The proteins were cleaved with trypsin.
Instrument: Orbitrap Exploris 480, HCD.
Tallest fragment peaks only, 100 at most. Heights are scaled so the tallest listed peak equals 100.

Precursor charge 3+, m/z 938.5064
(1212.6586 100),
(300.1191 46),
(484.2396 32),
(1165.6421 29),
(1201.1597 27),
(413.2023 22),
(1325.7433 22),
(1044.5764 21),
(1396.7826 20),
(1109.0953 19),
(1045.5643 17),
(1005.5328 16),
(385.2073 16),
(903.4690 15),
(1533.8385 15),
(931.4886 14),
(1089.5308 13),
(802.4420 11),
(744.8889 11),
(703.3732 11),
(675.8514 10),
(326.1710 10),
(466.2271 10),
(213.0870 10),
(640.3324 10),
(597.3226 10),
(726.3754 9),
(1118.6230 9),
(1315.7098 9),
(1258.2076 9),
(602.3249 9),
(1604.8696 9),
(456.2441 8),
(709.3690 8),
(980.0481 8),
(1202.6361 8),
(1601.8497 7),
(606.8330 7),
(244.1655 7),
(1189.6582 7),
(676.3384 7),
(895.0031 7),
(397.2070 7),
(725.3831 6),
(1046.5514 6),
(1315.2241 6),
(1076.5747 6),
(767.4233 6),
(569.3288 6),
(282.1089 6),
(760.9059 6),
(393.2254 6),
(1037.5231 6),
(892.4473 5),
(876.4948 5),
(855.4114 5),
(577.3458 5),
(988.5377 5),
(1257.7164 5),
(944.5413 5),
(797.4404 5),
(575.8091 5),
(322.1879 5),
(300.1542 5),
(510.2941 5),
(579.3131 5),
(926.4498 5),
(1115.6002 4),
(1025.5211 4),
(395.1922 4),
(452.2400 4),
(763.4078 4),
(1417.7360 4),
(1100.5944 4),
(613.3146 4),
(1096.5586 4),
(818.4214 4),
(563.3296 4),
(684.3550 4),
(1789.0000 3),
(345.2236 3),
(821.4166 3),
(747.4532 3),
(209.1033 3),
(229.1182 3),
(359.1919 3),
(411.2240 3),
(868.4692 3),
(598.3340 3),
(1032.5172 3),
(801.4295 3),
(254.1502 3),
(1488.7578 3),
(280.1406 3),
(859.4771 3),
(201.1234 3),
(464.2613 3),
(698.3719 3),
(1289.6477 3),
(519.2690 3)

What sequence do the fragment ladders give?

The neutral mass calculated from the precursor m/z 938.5064 and charge 3+ is 2812.497 Da.

From a start of water plus a proton (19.018), the y ions read from the C-terminal end:
y(n) 345.2236: +326.2058 = a gap that this step does not resolve
y(n) 602.3249: +257.1013 = possibly A + W, or E + Q
y(n) 703.3732: +101.0483 = T
y(n) 802.4420: +99.0688 = V
y(n) 931.4886: +129.0466 = E
y(n) 1044.5764: +113.0878 = L/I
y(n) 1115.6002: +71.0238 = A
y(n) 1212.6586: +97.0584 = P
y(n) 1325.7433: +113.0847 = L/I
y(n) 1396.7826: +71.0393 = A
y(n) 1533.8385: +137.0559 = H
y(n) 1604.8696: +71.0311 = A
y(n) 1789.0000: +184.1304 = possibly A + L/I
Final y -> MH+: 1024.50 = a gap that this step does not resolve

The b ladder begins at 1.007 (a proton) and is read from the N-terminus:
b(n) 300.1191: +299.1118 = a gap that this step does not resolve
b(n) 413.2023: +113.0832 = L/I
b(n) 484.2396: +71.0373 = A
b(n) 597.3226: +113.0830 = L/I
b(n) 726.3754: +129.0528 = E
b(n) 855.4114: +129.0360 = E
b(n) 926.4498: +71.0384 = A
b(n) 1025.5211: +99.0713 = V
b(n) 1096.5586: +71.0375 = A
b(n) 1417.7360: +321.1774 = a gap that this step does not resolve
b(n) 1488.7578: +71.0218 = A
b(n) 1601.8497: +113.0919 = L/I

Across the two ladders, b 1096.5586 to the complement of y 1604.8696: 113.08 = L/I

Reading, N- to C-terminus: (299.1118 Da)LALEEAVALAHALPALEVT(257.1013 Da)(326.2058 Da) (unresolved stretches are given as masses). Each L may be isoleucine.

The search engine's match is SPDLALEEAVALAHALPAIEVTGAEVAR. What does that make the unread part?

SPD weighs 299.112, for the gap of 299.1118.
GAE weighs 257.101, for the gap of 257.1013.
VAR weighs 326.207, for the gap of 326.2058.
Its calculated mass is 2812.497 Da, and the precursor gives 2812.497.

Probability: 99%
Peak assignments: 201.1234 int VT, 209.1033 int AH, 213.0870 int PD, 229.1182 int DL, 280.1406 int AHA, 282.1089 b3-H2O, 300.1191 b3, 300.1542 int DLA, 322.1879 int LAH, 326.1710 int PDL, 345.2236 y3, 385.2073 a4, 393.2254 int ALAH, 395.1922 b4-H2O, 397.2070 int PDLA, 411.2240 int PAIE, 413.2023 b4, 456.2441 a5, 466.2271 b5-H2O, 484.2396 b5, 510.2941 int PDLAL, 569.3288 a6, 579.3131 b6-H2O, 597.3226 b6, 602.3249 y6, 606.8330 y12(2+), 698.3719 a7, 703.3732 y7, 709.3690 b14(2+), 726.3754 b7, 744.8889 b15(2+), 767.4233 y15(2+), 801.4295 b16(2+), 802.4420 y8, 855.4114 b8, 859.4771 y17(2+), 895.0031 y18(2+), 926.4498 b9, 931.4886 y9, 944.5413 y19(2+), 980.0481 y20(2+), 1025.5211 b10, 1044.5764 y10, 1096.5586 b11, 1100.5944 y22-NH3(2+), 1109.0953 y22(2+), 1115.6002 y11, 1165.6421 y23(2+), 1201.1597 y24(2+), 1212.6586 y12, 1257.7164 y25(2+), 1258.2076 y25(2+) iso1, 1315.2241 y26(2+), 1325.7433 y13, 1396.7826 y14, 1417.7360 b14, 1488.7578 b15, 1533.8385 y15, 1601.8497 b16, 1604.8696 y16, 1789.0000 y18